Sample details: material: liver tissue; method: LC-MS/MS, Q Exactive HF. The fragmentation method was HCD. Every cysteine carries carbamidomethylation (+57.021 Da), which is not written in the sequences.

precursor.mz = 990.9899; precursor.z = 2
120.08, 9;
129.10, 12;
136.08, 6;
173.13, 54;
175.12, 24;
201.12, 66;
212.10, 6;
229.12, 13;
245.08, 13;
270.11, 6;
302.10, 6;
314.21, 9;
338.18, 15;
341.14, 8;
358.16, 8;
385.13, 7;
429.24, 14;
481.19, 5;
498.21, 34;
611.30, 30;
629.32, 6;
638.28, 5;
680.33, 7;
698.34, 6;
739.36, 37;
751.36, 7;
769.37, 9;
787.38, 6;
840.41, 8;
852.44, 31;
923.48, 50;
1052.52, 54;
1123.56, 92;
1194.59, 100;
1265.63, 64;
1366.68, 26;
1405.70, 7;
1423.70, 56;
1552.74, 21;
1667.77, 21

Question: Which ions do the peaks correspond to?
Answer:
ion	m/z
Y immonium	136.08
a2	173.13
y1	175.12
b2	201.12
internal LD	229.12
internal DE	245.08
internal DEG	302.10
b3	314.21
y2	338.18
internal LDE	358.16
b4	429.24
y3-NH3	481.19
y3	498.21
y4	611.30
b7-H2O	698.34
y5	739.36
b8-H2O	769.37
b8	787.38
b9-H2O	840.41
y6	852.44
y7	923.48
y8	1052.52
y9	1123.56
y10	1194.59
y11	1265.63
y12	1366.68
y13-H2O	1405.70
y13	1423.70
y14	1552.74
y15	1667.77

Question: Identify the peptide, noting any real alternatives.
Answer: SLLDEGTAAAEALQLCYR
Certainty: secure, 99%